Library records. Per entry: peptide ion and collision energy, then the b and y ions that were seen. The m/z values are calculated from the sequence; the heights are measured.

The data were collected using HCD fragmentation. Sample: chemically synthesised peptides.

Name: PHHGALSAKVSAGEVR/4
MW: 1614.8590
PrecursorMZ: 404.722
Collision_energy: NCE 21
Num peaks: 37
186.593 1 b3++
215.103 3 b4++
235.119 3 b2+
250.622 10 b5++
274.187 8 y2+
307.164 8 b6++
309.664 2 y6++
333.523 5 b10+++
335.189 1 y10+++
350.680 3 b7++
359.198 2 y7++
362.533 2 b11+++
372.178 2 b3+
372.884 3 y11+++
386.198 2 b8++
403.230 2 y3+
405.219 100 b13+++
423.246 3 y8++
448.234 2 b14+++
450.246 5 b9++
458.764 5 y9++
460.251 12 y4+
461.256 5 y14+++
499.780 2 b10++
500.236 9 b5+
502.280 31 y10++
506.943 10 y15+++
531.289 8 y5+
543.296 1 b11++
558.822 15 y11++
594.341 2 y12++
607.325 2 b13++
613.320 2 b6+
618.321 15 y6+
622.852 2 y13++
717.389 4 y7+
771.390 2 b8+

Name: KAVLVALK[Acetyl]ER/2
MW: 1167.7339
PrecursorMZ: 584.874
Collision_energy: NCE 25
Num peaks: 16
175.119 32 y1+
200.139 16 b2+
299.208 29 b3+
304.162 4 y2+
412.292 38 b4+
474.267 19 y3+
511.360 48 b5+
582.397 22 b6+
587.351 39 y4+
658.388 100 y5+
695.481 6 b7+
757.457 88 y6+
870.541 72 y7+
969.609 68 y8+
994.630 12 b9+
1040.646 76 y9+

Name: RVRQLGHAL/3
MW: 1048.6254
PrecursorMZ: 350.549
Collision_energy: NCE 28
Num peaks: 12
132.102 12 y1+
203.139 9 y2+
206.643 2 b3++
256.177 1 b2+
270.672 2 b4++
327.214 2 b5++
355.725 31 b6++
397.219 2 y4+
412.278 1 b3+
424.254 100 b7++
459.773 14 b8++
710.442 7 b6+

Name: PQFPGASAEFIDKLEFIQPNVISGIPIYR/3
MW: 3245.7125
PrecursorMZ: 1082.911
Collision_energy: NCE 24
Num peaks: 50
175.119 3 y1+
226.119 45 b2+
338.182 2 y2+
373.187 60 b3+
527.261 2 b5+
548.319 37 y4+
598.298 9 b6+
614.856 19 y11++
678.885 8 y12++
685.330 4 b7+
718.425 8 y6+
735.427 1 y13++
751.388 5 b14++
756.367 3 b8+
805.457 17 y7+
808.962 1 y14++
815.909 10 b15++
885.410 7 b9+
889.443 11 b16++
918.541 17 y8+
945.985 14 b17++
994.072 5 y17++
1010.015 56 b18++
1017.609 5 y9+
1032.479 6 b10+
1051.586 3 y18++
1108.128 1 y19++
1115.563 3 b20++
1131.652 5 y10+
1145.563 11 b11+
1165.097 9 b21++
1181.662 3 y20++
1221.639 7 b22++
1228.705 100 y11+
1246.183 2 y21++
1260.589 6 b12+
1265.155 1 b23++
1281.702 4 y22++
1293.666 3 b24++
1325.218 6 y23++
1350.208 11 b25++
1356.763 24 y12+
1388.684 2 b13+
1437.774 80 y26++
1469.848 8 y13+
1511.308 22 y27++
1616.916 4 y14+
1630.811 3 b15+
1745.958 3 y15+
1890.964 4 b17+

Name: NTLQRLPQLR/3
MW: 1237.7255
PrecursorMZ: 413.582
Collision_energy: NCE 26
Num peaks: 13
175.119 4 y1+
216.098 9 b2+
257.161 5 y4++
288.203 3 y2+
307.174 1 b5++
391.753 12 y6++
416.262 5 y3+
455.783 70 y7++
512.325 100 y8++
513.314 34 y4+
562.849 28 y9++
613.342 1 b5+
626.398 3 y5+

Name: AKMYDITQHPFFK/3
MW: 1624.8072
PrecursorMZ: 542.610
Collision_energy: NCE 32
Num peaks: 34
147.113 22 y1+
200.139 43 b2+
269.655 3 y4++
294.181 29 y2+
305.139 1 b5++
331.180 17 b3+
338.184 6 y5++
402.214 1 y6++
412.205 2 b7++
441.250 14 y3+
452.737 8 y7++
476.234 1 b8++
494.243 3 b4+
509.279 13 y8++
538.302 100 y4+
544.763 6 b9++
566.793 15 y9++
593.290 3 b10++
609.270 16 b5+
648.325 33 y10++
666.824 4 b11++
675.361 24 y5+
713.845 36 y11++
722.354 6 b6+
740.358 2 b12++
777.892 3 y12++
803.420 14 y6+
823.402 3 b7+
904.468 45 y7+
951.460 6 b8+
1017.552 15 y8+
1088.519 3 b9+
1132.579 28 y9+
1295.642 7 y10+

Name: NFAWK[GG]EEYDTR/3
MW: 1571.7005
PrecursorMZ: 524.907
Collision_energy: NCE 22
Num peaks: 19
175.119 9 y1+
262.119 32 b2+
276.167 20 y2+
277.632 4 y4++
333.156 19 b3+
381.190 2 b5++
391.194 12 y3+
406.675 2 y6++
510.233 3 b7++
519.235 22 b4+
527.744 21 y7++
554.257 23 y4+
620.783 48 y8++
656.302 100 y9++
683.299 16 y5+
729.836 15 y10++
812.342 16 y6+
1019.458 2 b7+
1054.480 5 y7+